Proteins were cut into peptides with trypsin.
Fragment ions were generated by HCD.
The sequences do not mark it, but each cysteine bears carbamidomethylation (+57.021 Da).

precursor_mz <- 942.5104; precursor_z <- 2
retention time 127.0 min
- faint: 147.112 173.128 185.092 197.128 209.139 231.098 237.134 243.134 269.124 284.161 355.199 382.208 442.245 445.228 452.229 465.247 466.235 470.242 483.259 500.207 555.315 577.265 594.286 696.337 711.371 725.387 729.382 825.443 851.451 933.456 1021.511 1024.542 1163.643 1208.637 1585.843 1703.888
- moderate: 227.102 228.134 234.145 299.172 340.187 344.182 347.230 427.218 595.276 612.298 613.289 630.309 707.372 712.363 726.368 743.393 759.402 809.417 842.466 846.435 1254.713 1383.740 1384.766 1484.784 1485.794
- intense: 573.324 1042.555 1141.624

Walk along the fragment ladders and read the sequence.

For the precursor at m/z 942.5104 in charge state 2+, the neutral mass is 1883.006 Da.

y series, read from the C-terminus, starting from water plus a proton (19.018):
y1 147.112: +128.094 = K
y2 234.145: +87.033 = S
y3 347.230: +113.085 = L/I
y5 573.324: +226.094 = perhaps E + P (order unknown)
y6 759.402: +186.078 = W
y7 846.435: +87.033 = S
y9 1042.555: +196.120 = perhaps P + V (order unknown)
y10 1141.624: +99.069 = V
y11 1254.713: +113.089 = L/I
y12 1383.740: +129.027 = E
y14 1585.843: +202.103 = tentatively T + T
MH+ minus the last y ion: 298.17 = residues left unassigned

b series, read from the N-terminus, beginning at a proton (1.007):
b2 228.134: +227.127 = perhaps A + R, or L/I + N, or Q + V (order unknown)
b3 299.172: +71.038 = A
b? 630.309: +331.137 = residues left unassigned
b? 743.393: +113.084 = L/I
b? 842.466: +99.073 = V

From these steps alone: <227.127>A<202.103>ELV<196.120>SW<226.094>LSK. Leu and Ile weigh the same, so both are written L.

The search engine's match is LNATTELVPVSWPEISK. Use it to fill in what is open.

227.127 = LN (calculated 227.127)
202.103 = TT (calculated 202.095)
196.120 = PV (calculated 196.121)
226.094 = PE (calculated 226.095)
Whole peptide: calculated 1883.004 Da, measured 1883.006.

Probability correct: 0.99
Identified fragments:
m/z 147.112: y1+
m/z 234.145: y2+
m/z 347.230: y3+
m/z 573.324: y5+
m/z 759.402: y6+
m/z 846.435: y7+
m/z 1042.555: y9+
m/z 1141.624: y10+
m/z 1254.713: y11+
m/z 1383.740: y12+
m/z 1585.843: y14+
m/z 228.134: b2+
m/z 299.172: b3+
m/z 630.309: b6+
m/z 743.393: b7+
m/z 842.466: b8+
m/z 555.315: y5-H2O+
m/z 1024.542: y9-H2O+
m/z 382.208: b4-H2O+
m/z 483.259: b5-H2O+
m/z 612.298: b6-H2O+
m/z 725.387: b7-H2O+
m/z 726.368: b7-NH3+
m/z 197.128: VP internal
m/z 227.102: PE internal
m/z 231.098: TE internal
m/z 243.134: EL internal
m/z 284.161: PVS internal
m/z 340.187: PEI internal
m/z 344.182: TEL internal
m/z 427.218: PEIS internal
m/z 445.228: TTEL internal
m/z 470.242: PVSW internal
m/z 696.337: PVSWPE internal